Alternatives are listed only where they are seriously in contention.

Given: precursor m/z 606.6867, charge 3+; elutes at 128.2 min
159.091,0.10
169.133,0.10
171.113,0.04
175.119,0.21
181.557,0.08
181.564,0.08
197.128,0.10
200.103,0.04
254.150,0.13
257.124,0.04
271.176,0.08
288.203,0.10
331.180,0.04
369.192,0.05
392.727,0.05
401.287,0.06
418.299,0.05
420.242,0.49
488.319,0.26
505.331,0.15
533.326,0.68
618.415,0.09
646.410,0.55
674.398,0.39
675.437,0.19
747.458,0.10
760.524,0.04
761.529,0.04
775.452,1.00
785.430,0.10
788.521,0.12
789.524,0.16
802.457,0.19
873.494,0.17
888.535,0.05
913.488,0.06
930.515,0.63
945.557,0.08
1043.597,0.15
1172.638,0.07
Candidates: {"[+304.2071]-DILEIGAQWSILR": 0.99}
Mods: a TMTpro tag on the N-terminus; Theoretical neutral mass: 1817.0372 Da; Precursor mass error: +0.6 ppm; Bonds covered: 12 of 12; Observed mass: 1817.038 Da; Residues the ladder does not order: none
Peak annotations: 175.119: y(1)+, 288.203: y(2)+, 401.287: y(3)+, 488.319: y(4)+, 674.398: y(5)+, 802.457: y(6)+, 873.494: y(7)+, 930.515: y(8)+, 1043.597: y(9)+, 1172.638: y(10)+, 420.242: b(1)+, 533.326: b(2)+, 646.410: b(3)+, 775.452: b(4)+, 888.535: b(5)+, 945.557: b(6)+, 271.176: y(2)-NH3+, 785.430: y(6)-NH3+, 392.727: y(6)-H2O++, 913.488: y(8)-NH3+, 505.331: a(2)+, 618.415: a(3)+, 747.458: a(4)+, 171.113: int(IG), 200.103: int(AQ), 257.124: int(GAQ), 159.091: immonium W

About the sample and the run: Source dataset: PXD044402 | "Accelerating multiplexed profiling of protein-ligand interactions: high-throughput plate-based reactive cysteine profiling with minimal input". organism=Homo sapiens. Sample conditions: strain: HEK293T; material: cell lysate; extract: DBIA-labelled cysteine peptides, streptavidin enrichment. Peptides were produced with trypsin as the protease. Mass spectrometer Orbitrap Eclipse, fragmentation HCD.